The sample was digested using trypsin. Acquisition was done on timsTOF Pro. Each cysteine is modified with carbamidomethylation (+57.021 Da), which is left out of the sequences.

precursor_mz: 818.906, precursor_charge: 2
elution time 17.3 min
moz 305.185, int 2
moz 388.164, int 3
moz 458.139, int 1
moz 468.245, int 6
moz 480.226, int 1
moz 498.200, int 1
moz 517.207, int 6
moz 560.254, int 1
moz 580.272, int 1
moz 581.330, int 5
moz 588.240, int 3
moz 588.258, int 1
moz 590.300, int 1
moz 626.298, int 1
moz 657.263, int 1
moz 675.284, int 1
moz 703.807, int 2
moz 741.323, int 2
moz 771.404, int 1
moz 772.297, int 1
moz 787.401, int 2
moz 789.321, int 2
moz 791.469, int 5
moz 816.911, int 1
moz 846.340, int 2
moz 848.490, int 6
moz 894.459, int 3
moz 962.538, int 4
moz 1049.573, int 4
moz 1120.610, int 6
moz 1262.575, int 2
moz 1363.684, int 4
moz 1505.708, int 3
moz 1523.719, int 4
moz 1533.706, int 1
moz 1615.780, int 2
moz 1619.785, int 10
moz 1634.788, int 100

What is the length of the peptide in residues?
Its length is 15 residues.

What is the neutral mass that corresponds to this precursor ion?
1635.797 Da, the result of (m/z minus 1.00728) times 2.

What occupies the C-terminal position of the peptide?
Lysine (K).

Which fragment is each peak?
{"305.185": "y3 +GTK", "468.245": "y4 +Y", "581.330": "y5 +L", "791.469": "y7 +PI", "848.490": "y8 +G", "962.538": "y9 +N", "1049.573": "y10 +S", "1120.610": "y11 +A", "1363.684": "y13 +NE", "1523.719": "y14 +C", "388.164": "b3 +LCN", "517.207": "b4 +E", "588.240": "b5 +A", "675.284": "b6 +S", "789.321": "b7 +N", "846.340": "b8 +G", "1505.708": "y14-H2O", "657.263": "b6-H2O", "772.297": "b7-NH3", "560.254": "a5"}

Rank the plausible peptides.
LCNEASNGPILYGTK
ID confidence: 99%

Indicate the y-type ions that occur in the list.
y3, y4, y5, y7, y8, y9, y10, y11, y13 and y14.

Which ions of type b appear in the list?
b3, b4, b5, b6, b7 and b8.

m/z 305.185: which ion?
At m/z 305.185 the ion is y3, which denotes the last 3 residues (GTK), charge 1+.